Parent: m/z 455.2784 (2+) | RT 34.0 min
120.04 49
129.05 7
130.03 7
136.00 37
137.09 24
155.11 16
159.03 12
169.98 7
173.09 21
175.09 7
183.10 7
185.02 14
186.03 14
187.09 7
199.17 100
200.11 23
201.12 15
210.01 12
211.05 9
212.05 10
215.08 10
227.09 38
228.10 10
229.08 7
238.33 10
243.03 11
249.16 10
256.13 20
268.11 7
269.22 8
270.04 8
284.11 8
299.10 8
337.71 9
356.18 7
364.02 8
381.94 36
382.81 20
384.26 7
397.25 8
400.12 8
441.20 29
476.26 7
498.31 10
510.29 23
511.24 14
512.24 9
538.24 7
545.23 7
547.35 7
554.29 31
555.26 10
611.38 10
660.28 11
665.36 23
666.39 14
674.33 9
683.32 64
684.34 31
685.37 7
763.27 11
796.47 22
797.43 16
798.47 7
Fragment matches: {"y1": 155.11, "a2": 199.17, "b2": 227.09, "y2": 256.13, "b3": 356.18, "y3": 384.26, "y4": 441.20, "a5": 498.31, "y5": 554.29, "y5 isotope": 555.26, "y6-H2O": 665.36, "y6": 683.32, "y6 isotope": 684.34, "y7": 796.47}
Leading candidate: LLELGQTK[Label:13C(6)15N(2)] (99%)
PTMs: a heavy SILAC label on K8
Elemental formula: C34[13C]6H72N8[15N]2O13
Calculated mass: 908.5422 Da
Matched intensity: 40%
Bonds covered: 7 of 7
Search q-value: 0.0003
Residues whose order the peaks leave open: none

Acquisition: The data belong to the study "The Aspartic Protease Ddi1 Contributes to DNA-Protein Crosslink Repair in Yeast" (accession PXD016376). The origin of the sample is Saccharomyces cerevisiae. Digestion: trypsin. The peptide ions were fragmented by HCD; the mass spectrometer was Orbitrap Fusion. Fragment tolerance: 0.5 m/z.